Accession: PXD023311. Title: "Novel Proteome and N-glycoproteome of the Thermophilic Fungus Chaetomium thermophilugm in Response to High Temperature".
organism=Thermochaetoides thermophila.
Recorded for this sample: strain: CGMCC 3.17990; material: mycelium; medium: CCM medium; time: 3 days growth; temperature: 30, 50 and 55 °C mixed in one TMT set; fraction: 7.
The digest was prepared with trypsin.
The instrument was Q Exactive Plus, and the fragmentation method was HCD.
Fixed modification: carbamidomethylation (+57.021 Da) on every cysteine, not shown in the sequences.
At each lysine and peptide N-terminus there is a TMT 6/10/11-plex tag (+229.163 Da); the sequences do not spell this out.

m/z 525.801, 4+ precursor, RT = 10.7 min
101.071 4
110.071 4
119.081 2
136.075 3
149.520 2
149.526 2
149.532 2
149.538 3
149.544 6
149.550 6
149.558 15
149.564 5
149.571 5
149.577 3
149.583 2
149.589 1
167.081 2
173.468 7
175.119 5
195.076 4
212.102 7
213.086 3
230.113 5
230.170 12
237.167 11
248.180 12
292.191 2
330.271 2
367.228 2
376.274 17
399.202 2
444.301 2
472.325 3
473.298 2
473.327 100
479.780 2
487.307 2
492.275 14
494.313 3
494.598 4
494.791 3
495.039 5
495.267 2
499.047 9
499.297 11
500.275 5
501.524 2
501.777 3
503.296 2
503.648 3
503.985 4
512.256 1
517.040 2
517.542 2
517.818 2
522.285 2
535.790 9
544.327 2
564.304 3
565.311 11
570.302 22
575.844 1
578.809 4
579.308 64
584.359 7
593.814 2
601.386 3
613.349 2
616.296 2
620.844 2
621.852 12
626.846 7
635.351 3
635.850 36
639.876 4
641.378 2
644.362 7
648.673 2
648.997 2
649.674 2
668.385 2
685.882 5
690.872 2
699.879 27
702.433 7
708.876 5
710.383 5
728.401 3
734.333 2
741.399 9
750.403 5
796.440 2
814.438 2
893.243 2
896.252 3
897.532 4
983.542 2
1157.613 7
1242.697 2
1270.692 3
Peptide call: QRPVASDSSLQTQPK 99%
Chemical formula: C84[13C]8H156N24[15N]2O29
Matched intensity: 59%
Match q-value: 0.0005
Source protein: Nucleoporin NUP133 (NUP133, G0S9A7)
Residues: 22-36
Order not shown by the fragments: Q1-D7
Labelled peaks: y2 = 473.327 | b9++ = 579.308 | b10++ = 635.850 | b11++ = 699.879 | b9-H2O++ = 570.302 | y1 = 376.274 | b7++ = 492.275 | tag ion = 230.170 | y2++ = 237.167 | b12-H2O++ = 741.399 | b8++ = 535.790 | y4 = 702.433 | b9 = 1157.613 | b10-H2O++ = 626.846 | QT-H2O internal = 212.102 | y3-NH3 = 584.359 | QT internal = 230.113 | b12++ = 750.403 | imm(Q) = 101.071 | b10 = 1270.692 | y3 = 601.386 | b11-H2O++ = 690.872 | a10 = 1242.697 | b13++ = 814.438 | b7 = 983.542